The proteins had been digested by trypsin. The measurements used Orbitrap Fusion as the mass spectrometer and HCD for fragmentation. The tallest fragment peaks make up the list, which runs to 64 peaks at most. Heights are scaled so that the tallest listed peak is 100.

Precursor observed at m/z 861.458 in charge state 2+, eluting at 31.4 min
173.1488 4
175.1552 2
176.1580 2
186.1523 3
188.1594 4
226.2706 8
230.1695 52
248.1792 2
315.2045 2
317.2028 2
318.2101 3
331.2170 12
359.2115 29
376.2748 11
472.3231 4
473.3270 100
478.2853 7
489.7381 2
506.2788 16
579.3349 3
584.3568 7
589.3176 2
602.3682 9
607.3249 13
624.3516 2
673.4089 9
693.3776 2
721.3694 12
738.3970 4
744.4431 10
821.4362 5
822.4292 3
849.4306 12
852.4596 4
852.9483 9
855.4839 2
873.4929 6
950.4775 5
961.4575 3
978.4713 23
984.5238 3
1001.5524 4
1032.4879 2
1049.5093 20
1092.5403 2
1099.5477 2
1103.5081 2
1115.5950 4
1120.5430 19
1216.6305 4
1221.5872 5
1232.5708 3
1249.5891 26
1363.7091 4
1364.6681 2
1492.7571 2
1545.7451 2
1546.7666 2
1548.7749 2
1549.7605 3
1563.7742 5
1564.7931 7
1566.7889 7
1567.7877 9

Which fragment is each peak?
mz,ion
376.27,y1
473.33,y2
602.37,y3
673.41,y4
744.44,y5
873.49,y6
1001.55,y7
1115.60,y8
1216.63,y9
1363.71,y10
359.21,b1
506.28,b2
607.32,b3
721.37,b4
849.43,b5
978.47,b6
1049.51,b7
1120.54,b8
1249.59,b9
584.36,y3-H2O
855.48,y6-H2O
984.52,y7-NH3
589.32,b3-H2O
961.46,b6-NH3
1032.49,b7-NH3
1103.51,b8-NH3
1232.57,b9-NH3
331.22,a1
478.29,a2
579.33,a3
693.38,a4
821.44,a5
950.48,a6
1221.59,a9
852.46,p-H2O^2
852.95,p-NH3^2
230.17,cleaved tag

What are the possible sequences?
(tmt)-EFTNQEAAEPK(tmt)
Probability correct: 99%

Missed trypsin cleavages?
No.

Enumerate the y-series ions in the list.
y1, y2, y3, y4, y5, y6, y7, y8, y9 and y10.

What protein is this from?
Leucine-rich repeat flightless-interacting protein 1 (LRRFIP1, Q32MZ4), residues 475 to 485.

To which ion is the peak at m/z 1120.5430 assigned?
Peak at m/z 1120.5430, assigned b8: the first 8 residues (EFTNQEAA), charge 1+.